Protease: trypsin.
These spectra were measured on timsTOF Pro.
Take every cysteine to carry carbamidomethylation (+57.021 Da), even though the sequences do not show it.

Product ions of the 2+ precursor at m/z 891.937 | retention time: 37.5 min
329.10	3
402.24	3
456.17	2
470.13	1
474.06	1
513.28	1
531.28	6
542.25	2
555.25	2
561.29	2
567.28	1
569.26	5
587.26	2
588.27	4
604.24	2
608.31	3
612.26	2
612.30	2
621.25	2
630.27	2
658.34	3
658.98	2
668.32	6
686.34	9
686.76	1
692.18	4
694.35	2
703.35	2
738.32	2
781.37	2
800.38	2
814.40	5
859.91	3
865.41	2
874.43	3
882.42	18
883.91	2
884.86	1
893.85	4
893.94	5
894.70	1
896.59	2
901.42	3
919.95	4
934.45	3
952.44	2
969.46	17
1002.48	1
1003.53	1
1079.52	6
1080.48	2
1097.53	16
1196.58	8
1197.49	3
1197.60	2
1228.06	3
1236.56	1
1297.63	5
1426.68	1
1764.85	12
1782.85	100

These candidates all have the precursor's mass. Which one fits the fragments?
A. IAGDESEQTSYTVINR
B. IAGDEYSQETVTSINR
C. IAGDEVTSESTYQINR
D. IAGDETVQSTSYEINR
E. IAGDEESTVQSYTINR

D; IAGDETVQSTSYEINR. b and y ions matched to peaks: 3 for A, 3 for B, 5 for C, 15 for D and 3 for E.

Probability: 90%
Peak labels:
y3 402.24
y4-H2O 513.28
y4 531.28
b6-H2O 569.26
b6 587.26
a7 658.34
b7-H2O 668.32
b7 686.34
y5 694.35
y6 781.37
b8 814.40
y7-NH3 865.41
y7 882.42
b9 901.42
y8-NH3 952.44
y8 969.46
b10 1002.48
y9-H2O 1079.52
y9-NH3 1080.48
y9 1097.53
y10 1196.58
y11 1297.63
y12 1426.68
p 1782.85